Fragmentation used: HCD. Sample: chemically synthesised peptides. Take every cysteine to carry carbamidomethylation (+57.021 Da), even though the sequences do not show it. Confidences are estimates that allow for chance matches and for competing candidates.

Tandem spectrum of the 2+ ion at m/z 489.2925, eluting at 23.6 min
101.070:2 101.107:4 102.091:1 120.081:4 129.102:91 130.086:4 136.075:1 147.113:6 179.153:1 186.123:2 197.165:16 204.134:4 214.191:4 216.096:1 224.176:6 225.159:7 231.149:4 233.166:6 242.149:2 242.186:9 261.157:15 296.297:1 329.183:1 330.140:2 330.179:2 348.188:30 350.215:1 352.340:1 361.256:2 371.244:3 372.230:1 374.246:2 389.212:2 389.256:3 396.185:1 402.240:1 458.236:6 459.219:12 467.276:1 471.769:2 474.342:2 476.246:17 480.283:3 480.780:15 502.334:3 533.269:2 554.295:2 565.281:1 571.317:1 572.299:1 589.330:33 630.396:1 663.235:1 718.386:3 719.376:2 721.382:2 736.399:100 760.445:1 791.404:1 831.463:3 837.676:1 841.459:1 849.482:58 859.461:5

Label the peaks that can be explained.
y1 = 147.113; y2 = 204.134; y3 = 261.157; y4 = 348.188; y5 = 476.246; y6 = 589.330; y7 = 736.399; y8 = 849.482; b2 = 242.186; b3 = 389.256; b4 = 502.334; b5 = 630.396; b8 = 831.463; y1-H2O = 129.102; y1-NH3 = 130.086; y2-H2O = 186.123; y4-H2O = 330.179; y5-H2O = 458.236; y5-NH3 = 459.219; y6-H2O = 571.317; y6-NH3 = 572.299; y7-H2O = 718.386; y7-NH3 = 719.376; b2-H2O = 224.176; b2-NH3 = 225.159; b3-H2O = 371.244; b3-NH3 = 372.230; b6-H2O^2+ = 350.215; a1 = 101.107; a2 = 214.191; a3 = 361.256; a4 = 474.342; parent-H2O^2+ = 480.283; parent-NH3^2+ = 480.780; internal QS = 216.096; internal LQ = 242.149; internal LQS = 329.183; internal QSGG = 330.140; internal LFL = 374.246; immonium Q = 101.070; immonium F = 120.081

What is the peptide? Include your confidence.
{"KLFLQSGGK": "99%"}